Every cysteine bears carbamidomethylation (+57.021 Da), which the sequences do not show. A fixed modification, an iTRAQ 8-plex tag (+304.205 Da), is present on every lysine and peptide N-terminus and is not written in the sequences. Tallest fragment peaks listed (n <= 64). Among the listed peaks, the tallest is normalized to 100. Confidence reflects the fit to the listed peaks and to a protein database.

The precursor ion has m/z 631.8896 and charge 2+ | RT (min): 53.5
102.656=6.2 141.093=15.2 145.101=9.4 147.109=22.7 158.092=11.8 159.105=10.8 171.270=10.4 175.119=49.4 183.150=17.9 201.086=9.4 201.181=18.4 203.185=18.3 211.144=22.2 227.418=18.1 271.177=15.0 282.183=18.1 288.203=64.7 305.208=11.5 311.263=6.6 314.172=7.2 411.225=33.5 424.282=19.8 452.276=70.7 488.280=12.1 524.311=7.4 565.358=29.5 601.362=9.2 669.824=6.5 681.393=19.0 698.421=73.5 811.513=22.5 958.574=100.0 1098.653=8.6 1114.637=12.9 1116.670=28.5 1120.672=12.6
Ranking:
1) FIPLAELR, 0.99
PTMs: only the fixed ones; Elemental formula: C53[13C]7H99N14[15N]O14; Matched intensity: 61%; Bond coverage: 6 of 7
Annotation: 158.092: y1-NH3+ | 175.119: y1+ | 183.150: internal-IP-CO | 201.086: internal-AE | 211.144: internal-IP | 271.177: y2-NH3+ | 282.183: internal-PLA | 288.203: y2+ | 314.172: internal-LAE | 411.225: internal-PLAE | 424.282: a1+ | 452.276: b1+ | 488.280: y4+ | 565.358: b2+ | 601.362: y5+ | 681.393: y6-NH3+ | 698.421: y6+ | 811.513: y7+

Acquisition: Sample source (organism): Capra hircus. Experimental condition: strain: Anhui white goat; material: ovary; itraq mix: prepubertal and pubertal ovaries. The proteins were cleaved with trypsin. Which instrument? Q Exactive HF.